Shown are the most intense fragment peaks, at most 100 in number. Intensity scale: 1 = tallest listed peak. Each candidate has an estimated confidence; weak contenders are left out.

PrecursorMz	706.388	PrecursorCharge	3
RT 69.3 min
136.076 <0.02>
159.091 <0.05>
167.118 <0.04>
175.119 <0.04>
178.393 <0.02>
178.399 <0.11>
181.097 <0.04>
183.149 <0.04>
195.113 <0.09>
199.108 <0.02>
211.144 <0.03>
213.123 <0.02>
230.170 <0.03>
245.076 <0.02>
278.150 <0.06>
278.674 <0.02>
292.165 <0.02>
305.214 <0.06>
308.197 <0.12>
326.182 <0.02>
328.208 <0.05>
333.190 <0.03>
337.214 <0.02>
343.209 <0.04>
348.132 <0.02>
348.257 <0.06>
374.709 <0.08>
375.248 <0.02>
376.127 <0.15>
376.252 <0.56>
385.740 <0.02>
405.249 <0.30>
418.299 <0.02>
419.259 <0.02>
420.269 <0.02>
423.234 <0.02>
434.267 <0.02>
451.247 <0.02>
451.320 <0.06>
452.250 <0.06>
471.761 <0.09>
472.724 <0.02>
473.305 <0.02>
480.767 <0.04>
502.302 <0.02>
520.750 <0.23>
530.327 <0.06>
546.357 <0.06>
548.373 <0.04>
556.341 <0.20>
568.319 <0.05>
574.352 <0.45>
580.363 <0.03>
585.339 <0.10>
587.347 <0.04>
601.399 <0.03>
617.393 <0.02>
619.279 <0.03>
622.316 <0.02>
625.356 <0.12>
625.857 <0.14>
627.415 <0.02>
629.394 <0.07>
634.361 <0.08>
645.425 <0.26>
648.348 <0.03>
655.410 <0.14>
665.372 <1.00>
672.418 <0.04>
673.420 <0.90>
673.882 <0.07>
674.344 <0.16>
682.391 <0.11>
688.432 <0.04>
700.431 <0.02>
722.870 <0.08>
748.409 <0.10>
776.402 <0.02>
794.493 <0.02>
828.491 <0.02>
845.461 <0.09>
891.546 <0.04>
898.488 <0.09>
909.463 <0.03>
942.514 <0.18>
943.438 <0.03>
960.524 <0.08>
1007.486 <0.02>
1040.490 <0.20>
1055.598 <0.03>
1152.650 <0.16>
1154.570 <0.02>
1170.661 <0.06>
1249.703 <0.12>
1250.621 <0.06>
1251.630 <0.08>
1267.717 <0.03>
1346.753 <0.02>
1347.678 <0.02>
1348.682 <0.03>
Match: (+304.21)-APTVPPPLPPT(+79.97)PPQPAR
Reliability: 0.99
Could also be: none
Molecular formula: C89[13C]7H155N22[15N]2O27P; Theoretical neutral mass: 2116.1407 Da; Bond coverage: 12 of 16; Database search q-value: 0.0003; Taxon: Homo sapiens
Annotated peaks:
- internal-PP-CO, 167.118
- y(1), 175.119
- internal-PT-H2O, 181.097
- internal-PL-CO, 183.149
- internal-PP, 195.113
- internal-PT, 199.108
- internal-PL, 211.144
- internal-PPP, 292.165
- intact tag, 305.214
- internal-PPL, 308.197
- y(3)-NH3, 326.182
- y(6)++, 333.190
- y(3), 343.209
- a(1), 348.257
- y(7)-H3PO4++, 374.709
- internal-PPT(+79.97), 376.127
- b(1), 376.252
- internal-PPPL, 405.249
- y(8)-H3PO4++, 423.234
- y(9)-H3PO4++, 471.761
- b(2), 473.305
- internal-PPPLP, 502.302
- y(9)++, 520.750
- a(3), 546.357
- b(3)-H2O, 556.341
- y(5), 568.319
- b(3), 574.352
- y(12)-H3PO4++, 625.356
- y(12)-H3PO4++ isotope, 625.857
- a(4), 645.425
- y(6)-NH3, 648.348
- b(4)-H2O, 655.410
- y(6), 665.372
- b(4), 673.420
- y(13)-H3PO4++, 673.882
- y(12)++, 674.344
- y(13)++, 722.870
- y(7)-H3PO4, 748.409
- y(8)-H3PO4, 845.461
- y(9)-H3PO4, 942.514
- y(8), 943.438
- y(9), 1040.490
- y(10)-H3PO4, 1055.598
- y(11)-H3PO4, 1152.650
- y(12)-H3PO4, 1249.703
- y(11), 1250.621
- y(11) isotope, 1251.630
- y(13)-H3PO4, 1346.753
- y(12), 1347.678
- y(12) isotope, 1348.682

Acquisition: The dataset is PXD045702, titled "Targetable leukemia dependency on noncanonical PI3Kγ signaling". The sample material stems from Homo sapiens. Sample conditions: extract: phosphopeptide enrichment (Fe-NTA). enzyme=trypsin. Instrument and fragmentation method: Orbitrap Fusion Lumos, HCD.